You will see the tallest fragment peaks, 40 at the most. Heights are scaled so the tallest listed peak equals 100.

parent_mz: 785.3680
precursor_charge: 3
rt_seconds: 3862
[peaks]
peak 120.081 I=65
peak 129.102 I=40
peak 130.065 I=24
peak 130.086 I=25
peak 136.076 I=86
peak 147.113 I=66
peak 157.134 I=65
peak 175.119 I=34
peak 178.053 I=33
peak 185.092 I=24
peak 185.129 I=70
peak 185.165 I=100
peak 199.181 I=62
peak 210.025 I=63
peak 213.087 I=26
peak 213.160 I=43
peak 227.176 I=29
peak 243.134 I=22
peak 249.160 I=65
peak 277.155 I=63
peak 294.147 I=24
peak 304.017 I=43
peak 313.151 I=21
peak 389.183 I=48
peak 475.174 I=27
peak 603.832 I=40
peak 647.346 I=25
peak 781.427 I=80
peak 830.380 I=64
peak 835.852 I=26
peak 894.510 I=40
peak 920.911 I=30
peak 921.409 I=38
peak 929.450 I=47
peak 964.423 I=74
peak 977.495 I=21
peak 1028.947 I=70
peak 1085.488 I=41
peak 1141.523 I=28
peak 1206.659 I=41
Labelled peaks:
- immonium F, 120.081
- immonium Y, 136.076
- a2+, 157.134
- y1+, 175.119
- b2+, 185.129
- y7+, 830.380
- y15++, 835.852
- y17++, 920.911
- y17++ M+1, 921.409
- y8+, 929.450
- y18++, 964.423
- y19++, 1028.947
- y20++, 1085.488
- y10+, 1141.523
Match: ALIESGLGTDFSPDVGYNGYTR and a sodium ion in place of a proton (+21.982 Da), position not fixed by the fragments
Estimated confidence: 40%
Precursor neutral mass: 2353.082 Da

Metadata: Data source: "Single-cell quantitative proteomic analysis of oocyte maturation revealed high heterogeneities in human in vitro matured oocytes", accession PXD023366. The sample was taken from Homo sapiens. Conditions of this sample: material: oocyte (single cell); time: metaphase II; treatment: in vivo maturation. The sample was digested using trypsin. Mass spectrometer Q Exactive HF, fragmentation HCD.